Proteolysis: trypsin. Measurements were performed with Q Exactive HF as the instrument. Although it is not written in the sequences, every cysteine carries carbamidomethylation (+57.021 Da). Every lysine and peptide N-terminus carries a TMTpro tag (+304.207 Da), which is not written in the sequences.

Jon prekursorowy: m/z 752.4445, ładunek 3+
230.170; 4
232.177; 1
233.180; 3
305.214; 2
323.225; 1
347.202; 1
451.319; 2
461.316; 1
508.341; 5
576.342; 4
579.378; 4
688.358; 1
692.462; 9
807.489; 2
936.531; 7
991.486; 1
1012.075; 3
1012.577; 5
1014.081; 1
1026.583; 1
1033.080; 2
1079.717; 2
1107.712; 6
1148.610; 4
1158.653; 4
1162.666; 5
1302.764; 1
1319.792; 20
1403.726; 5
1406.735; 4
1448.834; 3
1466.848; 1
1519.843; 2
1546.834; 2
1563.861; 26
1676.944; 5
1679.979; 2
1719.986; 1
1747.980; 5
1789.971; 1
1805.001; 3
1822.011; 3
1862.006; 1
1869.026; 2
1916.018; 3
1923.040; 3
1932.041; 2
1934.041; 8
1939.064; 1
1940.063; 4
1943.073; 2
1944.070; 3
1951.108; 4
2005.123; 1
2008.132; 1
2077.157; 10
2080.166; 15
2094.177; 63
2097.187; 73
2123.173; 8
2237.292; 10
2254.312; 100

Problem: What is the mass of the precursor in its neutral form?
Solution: M = (m/z − 1.00728) × 3 = 2254.312 Da.

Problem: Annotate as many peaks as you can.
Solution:
451.319  y(1)
508.341  y(2)
579.378  y(3)
692.462  y(4)
807.489  y(5)
936.531  y(6)
1148.610  y(8)
1679.979  y(10)
461.316  b(1)
576.342  b(2)
1107.712  b(4)
1319.792  b(6)
1448.834  b(7)
1563.861  b(8)
1676.944  b(9)
1747.980  b(10)
1805.001  b(11)
1302.764  b(6)-NH3
1546.834  b(8)-NH3
1079.717  a(4)
1719.986  a(10)
305.214  whole tag

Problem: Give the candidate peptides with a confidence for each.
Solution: RDVKPDEDLAGK, probability 0.99

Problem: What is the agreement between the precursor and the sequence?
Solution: Calc. m/z 752.4440, error +0.6 ppm.

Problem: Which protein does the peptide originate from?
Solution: SRC kinase signaling inhibitor 1 (Srcin1, Q9QXY2), residues 407 to 418 (other genes whose proteins hold it: 1).

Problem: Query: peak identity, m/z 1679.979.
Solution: The annotation at m/z 1679.979 is y(10), which stands for the last 10 residues (VKPDEDLAGK), charge 1+.